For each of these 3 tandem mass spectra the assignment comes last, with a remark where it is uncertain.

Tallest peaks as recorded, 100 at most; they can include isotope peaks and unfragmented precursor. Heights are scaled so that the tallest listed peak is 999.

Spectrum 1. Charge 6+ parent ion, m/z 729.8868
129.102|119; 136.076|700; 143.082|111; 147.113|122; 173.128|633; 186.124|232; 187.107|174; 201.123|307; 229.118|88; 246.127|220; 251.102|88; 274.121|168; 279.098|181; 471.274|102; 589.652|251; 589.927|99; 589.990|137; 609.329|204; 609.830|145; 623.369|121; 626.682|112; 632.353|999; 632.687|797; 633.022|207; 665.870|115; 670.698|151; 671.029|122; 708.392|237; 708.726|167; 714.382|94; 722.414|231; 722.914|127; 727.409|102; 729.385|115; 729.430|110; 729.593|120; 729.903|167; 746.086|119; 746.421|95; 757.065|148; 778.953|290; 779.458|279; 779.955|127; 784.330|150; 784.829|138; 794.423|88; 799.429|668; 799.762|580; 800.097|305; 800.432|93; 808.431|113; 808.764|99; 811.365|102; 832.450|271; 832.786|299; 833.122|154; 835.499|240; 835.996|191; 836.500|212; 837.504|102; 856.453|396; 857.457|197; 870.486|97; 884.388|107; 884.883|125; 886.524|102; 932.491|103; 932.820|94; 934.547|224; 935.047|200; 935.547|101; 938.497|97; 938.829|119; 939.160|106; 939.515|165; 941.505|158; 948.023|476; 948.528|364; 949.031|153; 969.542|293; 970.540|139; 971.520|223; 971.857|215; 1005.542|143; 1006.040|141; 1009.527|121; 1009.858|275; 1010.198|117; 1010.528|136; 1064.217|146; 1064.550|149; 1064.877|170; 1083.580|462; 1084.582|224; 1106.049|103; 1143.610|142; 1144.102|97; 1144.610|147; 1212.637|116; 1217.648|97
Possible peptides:
* AASLRLDELNVYDVEFLHGC[+57.0215]SNPTIILIHQDLNGRHIK at M+3 (confidence 99%)
Calculated monoisotopic mass: 4370.2594 Da
Fragment ions:
mz,ion
129.102,y1-H2O
136.076,imm Y
143.082,b2
147.113,y1
609.329,y10²⁺
609.830,y10²⁺ isotope
623.369,y16³⁺
665.870,y11²⁺
722.414,y12²⁺
722.914,y12²⁺ isotope
727.409,b7
729.385,precursor⁶⁺
778.953,y13²⁺
779.458,y13²⁺ isotope
779.955,y13²⁺ 2nd isotope
808.431,y21³⁺
808.764,y21³⁺ isotope
835.499,y14²⁺
835.996,y14²⁺ isotope
836.500,y14²⁺ 2nd isotope
856.453,b8
857.457,b8 isotope
934.547,y16²⁺
935.047,y16²⁺ isotope
935.547,y16²⁺ 2nd isotope
969.542,b9
970.540,b9 isotope
1009.527,y26³⁺
1009.858,y26³⁺ isotope
1010.198,y26³⁺ 2nd isotope
1010.528,y26³⁺ 3rd isotope
1083.580,b10
1084.582,b10 isotope
1143.610,y20²⁺
1144.102,y20²⁺ isotope
1144.610,y20²⁺ 2nd isotope
1217.648,y10

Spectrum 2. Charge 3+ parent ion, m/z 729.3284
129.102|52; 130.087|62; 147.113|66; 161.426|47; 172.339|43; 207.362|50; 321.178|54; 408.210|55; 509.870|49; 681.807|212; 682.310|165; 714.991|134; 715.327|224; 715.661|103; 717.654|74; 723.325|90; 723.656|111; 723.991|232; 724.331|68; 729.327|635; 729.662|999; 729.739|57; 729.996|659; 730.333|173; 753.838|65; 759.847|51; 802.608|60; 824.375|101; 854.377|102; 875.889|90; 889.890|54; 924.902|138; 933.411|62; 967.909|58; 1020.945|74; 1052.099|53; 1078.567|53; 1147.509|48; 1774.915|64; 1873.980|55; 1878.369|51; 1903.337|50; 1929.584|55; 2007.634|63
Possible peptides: unassigned

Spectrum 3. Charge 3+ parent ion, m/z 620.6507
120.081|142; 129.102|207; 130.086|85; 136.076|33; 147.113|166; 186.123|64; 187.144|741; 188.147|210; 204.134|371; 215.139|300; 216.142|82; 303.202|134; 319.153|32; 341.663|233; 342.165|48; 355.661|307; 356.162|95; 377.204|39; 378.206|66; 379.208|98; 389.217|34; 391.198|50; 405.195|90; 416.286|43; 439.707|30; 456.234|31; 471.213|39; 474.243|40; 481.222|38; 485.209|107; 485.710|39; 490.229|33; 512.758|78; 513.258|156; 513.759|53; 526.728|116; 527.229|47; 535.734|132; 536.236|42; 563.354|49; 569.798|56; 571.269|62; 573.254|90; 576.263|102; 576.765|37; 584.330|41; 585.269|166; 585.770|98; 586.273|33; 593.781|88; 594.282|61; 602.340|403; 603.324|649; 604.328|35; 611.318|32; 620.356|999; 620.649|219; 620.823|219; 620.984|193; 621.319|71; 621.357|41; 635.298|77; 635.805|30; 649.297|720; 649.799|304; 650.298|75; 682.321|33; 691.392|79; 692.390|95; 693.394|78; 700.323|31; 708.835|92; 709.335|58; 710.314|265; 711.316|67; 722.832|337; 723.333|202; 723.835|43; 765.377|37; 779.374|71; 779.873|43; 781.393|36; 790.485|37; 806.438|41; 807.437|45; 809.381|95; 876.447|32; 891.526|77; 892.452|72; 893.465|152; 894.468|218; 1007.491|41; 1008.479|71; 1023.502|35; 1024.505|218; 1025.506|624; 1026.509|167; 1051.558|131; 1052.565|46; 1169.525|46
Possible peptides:
* [+57.0215]-AC[+57.0215]RAGHVC[+57.0215]TVQFLVGK (confidence 55%)
Fragment ions:
mz,ion
120.081,imm F
129.102,y1-H2O
130.086,y1-NH3
147.113,y1
186.123,y2-H2O
204.134,y2
303.202,y3
355.661,b6²⁺
356.162,b6²⁺ isotope
389.217,internal-QFL
405.195,b7²⁺
416.286,y4
485.209,b8²⁺
485.710,b8²⁺ isotope
526.728,b9-H2O²⁺
527.229,b9-H2O²⁺ isotope
535.734,b9²⁺
536.236,b9²⁺ isotope
563.354,y5
573.254,b5
576.263,b10-H2O²⁺
576.765,b10-H2O²⁺ isotope
585.269,b10²⁺
585.770,b10²⁺ isotope
586.273,b10²⁺ 2nd isotope
620.649,precursor³⁺
620.984,precursor³⁺ isotope
621.319,precursor³⁺ 2nd isotope
649.297,b11²⁺
649.799,b11²⁺ isotope
650.298,b11²⁺ 2nd isotope
682.321,a6
710.314,b6
711.316,b6 isotope
722.832,b12²⁺
723.333,b12²⁺ isotope
723.835,b12²⁺ 2nd isotope
779.374,b13²⁺
779.873,b13²⁺ isotope
781.393,a7
790.485,y7
809.381,b7
891.526,y8
1051.558,y9
1052.565,y9 isotope
1169.525,b10

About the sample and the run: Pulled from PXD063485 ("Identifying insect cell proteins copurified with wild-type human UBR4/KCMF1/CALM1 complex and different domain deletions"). Species: Trichoplusia ni. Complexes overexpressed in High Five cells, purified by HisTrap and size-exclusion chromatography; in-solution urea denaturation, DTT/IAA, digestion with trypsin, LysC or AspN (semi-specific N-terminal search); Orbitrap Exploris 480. Sample details: strain: High Five cells; material: purified recombinant human UBR4/KCMF1/CALM1 complex with copurified insect proteins; extract: HisTrap affinity and size-exclusion purification. The sample was digested using trypsin. Instrument: Orbitrap Exploris 480, HCD.